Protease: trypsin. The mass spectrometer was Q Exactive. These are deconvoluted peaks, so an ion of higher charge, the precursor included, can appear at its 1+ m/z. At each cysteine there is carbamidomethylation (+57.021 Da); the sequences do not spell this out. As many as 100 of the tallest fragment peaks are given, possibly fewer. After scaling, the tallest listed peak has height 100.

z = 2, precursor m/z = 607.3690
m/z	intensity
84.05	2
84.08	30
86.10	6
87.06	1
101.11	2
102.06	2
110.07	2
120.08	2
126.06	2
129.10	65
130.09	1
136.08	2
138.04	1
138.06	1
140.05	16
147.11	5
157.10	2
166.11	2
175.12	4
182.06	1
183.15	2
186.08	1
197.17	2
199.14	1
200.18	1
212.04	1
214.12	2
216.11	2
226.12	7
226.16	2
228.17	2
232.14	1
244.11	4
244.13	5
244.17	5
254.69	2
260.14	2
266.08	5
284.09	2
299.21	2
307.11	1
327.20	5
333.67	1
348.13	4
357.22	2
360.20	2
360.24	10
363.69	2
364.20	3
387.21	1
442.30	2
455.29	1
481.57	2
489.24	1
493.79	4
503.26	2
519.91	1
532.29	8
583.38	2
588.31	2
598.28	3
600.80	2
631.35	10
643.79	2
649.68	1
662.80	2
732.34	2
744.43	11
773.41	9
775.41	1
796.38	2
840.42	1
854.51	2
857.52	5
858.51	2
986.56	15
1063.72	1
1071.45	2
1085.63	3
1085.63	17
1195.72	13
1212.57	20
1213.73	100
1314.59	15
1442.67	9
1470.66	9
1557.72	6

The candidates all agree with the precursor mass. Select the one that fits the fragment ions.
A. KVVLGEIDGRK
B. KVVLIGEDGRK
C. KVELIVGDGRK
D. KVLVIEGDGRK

KVELIVGDGRK, candidate C. Matched b and y fragment ions: 7 for A, 7 for B, 13 for C and 8 for D.

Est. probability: 0.99
Interpreted peaks:
y1	147.11
y3	360.24
y5	532.29
y6	631.35
y7	744.43
y8	857.52
y9	986.56
y9++	493.79
y10	1085.63
b2	228.17
b3	357.22
b5	583.38
b8	854.51
y1-H2O	129.10
y1-NH3	130.09
a1	101.11
a2	200.18
precursor	1213.73
imm E-H2O	84.05
imm K-NH3	84.08
imm L/I	86.10
imm E	102.06